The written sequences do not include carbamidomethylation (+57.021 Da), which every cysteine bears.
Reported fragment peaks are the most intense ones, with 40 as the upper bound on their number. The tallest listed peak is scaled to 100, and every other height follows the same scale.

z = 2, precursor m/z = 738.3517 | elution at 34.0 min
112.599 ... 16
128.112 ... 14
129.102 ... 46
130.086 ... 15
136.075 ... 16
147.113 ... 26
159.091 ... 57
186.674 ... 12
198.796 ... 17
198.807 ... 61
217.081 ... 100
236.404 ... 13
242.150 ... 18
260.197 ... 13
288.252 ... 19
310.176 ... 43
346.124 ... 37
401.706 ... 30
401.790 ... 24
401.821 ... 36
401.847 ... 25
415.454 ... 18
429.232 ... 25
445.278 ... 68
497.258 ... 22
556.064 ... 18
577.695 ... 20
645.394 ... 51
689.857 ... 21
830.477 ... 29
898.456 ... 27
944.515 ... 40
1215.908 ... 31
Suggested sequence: TDEADNGQSLGQLK (confidence 99%)
Molecular formula: C59H98N18O26; Calculated monoisotopic mass: 1474.6900 Da; Error: -0.8 ppm; Intensity explained: 42%; Bond coverage: 8 of 13; Precursor neutral mass: 1474.689 Da; Order taken from the database: T1-D2, A4-D5, G7-Q8, S9-L10, G11-Q12
Assignments: b2 at 217.081; y4 at 445.278; y6 at 645.394; y1-H2O at 129.102; y9 at 944.515; b3 at 346.124; y8 at 830.477; y1 at 147.113; y1-NH3 at 130.086; y2 at 260.197

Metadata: Source species: Schistosoma mansoni. The sample: material: esophageal fragment of adult worm; time: adult, 45 days after mouse infection. Proteolysis was carried out with trypsin. The mass spectrometer was Q Exactive HF.